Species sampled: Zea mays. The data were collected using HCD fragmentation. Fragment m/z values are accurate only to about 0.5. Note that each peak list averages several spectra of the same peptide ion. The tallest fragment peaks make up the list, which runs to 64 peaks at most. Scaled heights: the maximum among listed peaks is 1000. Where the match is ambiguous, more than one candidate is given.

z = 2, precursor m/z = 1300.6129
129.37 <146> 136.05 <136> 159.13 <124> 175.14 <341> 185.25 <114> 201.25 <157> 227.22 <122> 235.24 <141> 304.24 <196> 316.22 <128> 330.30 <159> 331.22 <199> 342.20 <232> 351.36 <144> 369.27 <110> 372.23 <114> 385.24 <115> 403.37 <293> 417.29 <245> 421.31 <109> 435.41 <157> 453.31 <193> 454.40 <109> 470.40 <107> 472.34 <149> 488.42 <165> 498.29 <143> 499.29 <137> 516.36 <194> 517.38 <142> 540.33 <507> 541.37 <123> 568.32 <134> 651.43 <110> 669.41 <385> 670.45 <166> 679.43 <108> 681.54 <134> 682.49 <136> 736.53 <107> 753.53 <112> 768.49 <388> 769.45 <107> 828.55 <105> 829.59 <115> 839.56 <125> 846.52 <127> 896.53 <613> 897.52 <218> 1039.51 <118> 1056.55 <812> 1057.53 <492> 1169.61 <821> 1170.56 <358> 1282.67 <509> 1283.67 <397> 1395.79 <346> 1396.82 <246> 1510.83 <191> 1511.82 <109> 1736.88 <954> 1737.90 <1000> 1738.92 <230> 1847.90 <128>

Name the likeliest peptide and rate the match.
- LSFSVSDQPEDLLLC[+57.0215]GAVESYDR 0.99

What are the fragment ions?
imm. Y at 136.05, y1 at 175.14, b2 at 201.25, b3-H2O at 330.30, b3-NH3 at 331.22, b4-H2O at 417.29, b4 at 435.41, y3 at 453.31, b5-H2O at 516.36, y4 at 540.33, y4 isotope at 541.37, y5-H2O at 651.43, y5 at 669.41, y5 isotope at 670.45, b7 at 736.53, y6 at 768.49, y6 isotope at 769.45, y7 at 839.56, b8-H2O at 846.52, y8 at 896.53, y8 isotope at 897.52, y9-NH3 at 1039.51, y9 at 1056.55, y9 isotope at 1057.53, y10 at 1169.61, y10 isotope at 1170.56, y11 at 1282.67, y11 isotope at 1283.67, y12 at 1395.79, y12 isotope at 1396.82, y13 at 1510.83, y13 isotope at 1511.82, y15 at 1736.88, y15 isotope at 1737.90, y16-NH3 at 1847.90